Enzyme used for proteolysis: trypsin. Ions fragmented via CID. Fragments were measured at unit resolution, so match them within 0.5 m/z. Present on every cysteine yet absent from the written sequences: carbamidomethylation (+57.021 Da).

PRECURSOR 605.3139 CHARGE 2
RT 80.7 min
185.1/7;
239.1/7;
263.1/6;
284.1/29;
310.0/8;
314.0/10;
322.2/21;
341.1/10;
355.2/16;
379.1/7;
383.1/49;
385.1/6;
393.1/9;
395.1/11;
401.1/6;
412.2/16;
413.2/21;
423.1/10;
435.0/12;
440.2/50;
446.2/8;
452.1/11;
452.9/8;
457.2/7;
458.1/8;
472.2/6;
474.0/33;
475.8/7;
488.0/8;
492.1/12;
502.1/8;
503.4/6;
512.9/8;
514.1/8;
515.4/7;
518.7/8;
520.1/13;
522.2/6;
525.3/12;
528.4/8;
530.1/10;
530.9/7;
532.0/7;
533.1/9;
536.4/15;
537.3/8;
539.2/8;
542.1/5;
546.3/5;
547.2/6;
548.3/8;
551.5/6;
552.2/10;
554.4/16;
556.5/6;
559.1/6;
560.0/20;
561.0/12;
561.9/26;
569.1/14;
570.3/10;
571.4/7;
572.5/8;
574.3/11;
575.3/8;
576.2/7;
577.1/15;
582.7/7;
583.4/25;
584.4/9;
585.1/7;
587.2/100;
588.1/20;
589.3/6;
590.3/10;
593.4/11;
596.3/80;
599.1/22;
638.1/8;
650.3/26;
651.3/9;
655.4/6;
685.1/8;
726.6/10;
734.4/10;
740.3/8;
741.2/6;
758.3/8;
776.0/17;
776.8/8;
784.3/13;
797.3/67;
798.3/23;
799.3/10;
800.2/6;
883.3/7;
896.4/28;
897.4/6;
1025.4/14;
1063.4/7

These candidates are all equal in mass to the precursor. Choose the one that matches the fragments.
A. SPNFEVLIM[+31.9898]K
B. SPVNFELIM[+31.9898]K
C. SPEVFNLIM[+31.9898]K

C, that is, SPEVFNLIM[+31.9898]K.

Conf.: good
Peak assignments: 596.3: prec-H2O++, 797.3: y6, 896.4: y7, 650.3: y5, 561.9: y9++, 798.3: y6 isotope, 413.2: b4, 536.4: y4, 1025.4: y8, 395.1: b4-H2O, 314.0: b3, 423.1: y3, 651.3: y5 isotope, 310.0: y2, 185.1: b2, 883.3: b8-NH3, 1063.4: b9, 385.1: a4, 897.4: y7 isotope, 542.1: b5-H2O